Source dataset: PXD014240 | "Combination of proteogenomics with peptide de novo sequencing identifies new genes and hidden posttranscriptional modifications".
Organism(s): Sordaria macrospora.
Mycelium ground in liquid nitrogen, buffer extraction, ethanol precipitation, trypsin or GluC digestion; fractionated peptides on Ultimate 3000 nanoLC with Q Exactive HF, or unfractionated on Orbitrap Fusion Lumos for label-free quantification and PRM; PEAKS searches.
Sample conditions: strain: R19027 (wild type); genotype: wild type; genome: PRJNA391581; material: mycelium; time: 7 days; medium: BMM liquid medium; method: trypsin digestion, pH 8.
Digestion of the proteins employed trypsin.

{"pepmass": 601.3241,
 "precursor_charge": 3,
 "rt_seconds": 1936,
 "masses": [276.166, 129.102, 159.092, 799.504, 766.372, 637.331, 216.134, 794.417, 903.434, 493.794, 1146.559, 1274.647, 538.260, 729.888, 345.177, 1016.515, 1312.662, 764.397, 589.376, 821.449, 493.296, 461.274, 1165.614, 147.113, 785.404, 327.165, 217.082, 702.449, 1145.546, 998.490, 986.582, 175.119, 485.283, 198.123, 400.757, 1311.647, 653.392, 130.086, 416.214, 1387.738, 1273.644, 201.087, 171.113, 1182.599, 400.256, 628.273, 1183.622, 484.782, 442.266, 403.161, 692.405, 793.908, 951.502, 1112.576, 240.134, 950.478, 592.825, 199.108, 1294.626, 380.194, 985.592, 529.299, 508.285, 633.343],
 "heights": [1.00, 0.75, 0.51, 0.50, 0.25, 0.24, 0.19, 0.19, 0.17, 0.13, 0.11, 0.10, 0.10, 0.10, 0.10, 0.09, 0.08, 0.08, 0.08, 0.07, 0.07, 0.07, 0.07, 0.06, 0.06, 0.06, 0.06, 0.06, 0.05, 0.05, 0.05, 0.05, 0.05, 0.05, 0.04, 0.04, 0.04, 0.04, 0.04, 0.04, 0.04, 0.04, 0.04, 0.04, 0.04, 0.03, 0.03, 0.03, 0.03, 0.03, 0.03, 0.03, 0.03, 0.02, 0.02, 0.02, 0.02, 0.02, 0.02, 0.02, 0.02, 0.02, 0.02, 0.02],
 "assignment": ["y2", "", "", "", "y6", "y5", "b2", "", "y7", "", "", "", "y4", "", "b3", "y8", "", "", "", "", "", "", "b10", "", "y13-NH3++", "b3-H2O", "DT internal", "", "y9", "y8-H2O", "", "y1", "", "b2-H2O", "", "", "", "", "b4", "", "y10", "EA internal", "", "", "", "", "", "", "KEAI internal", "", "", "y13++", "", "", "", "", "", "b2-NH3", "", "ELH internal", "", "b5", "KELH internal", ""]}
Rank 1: SKEAIKELHEVFDTR
Confidence in the match: 90%
Mods: none
Calculated monoisotopic mass: 1800.9370 Da
Mass error: +7.5 ppm
Share of listed intensity explained: 43%
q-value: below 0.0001
Protein: 4-aminobutyrate aminotransferase (SMACR_01953, A0A8S8ZN27)
Residues: 71-85
Taxon: Sordaria macrospora
Residues whose order the peaks leave open: S1-K2, F12-D13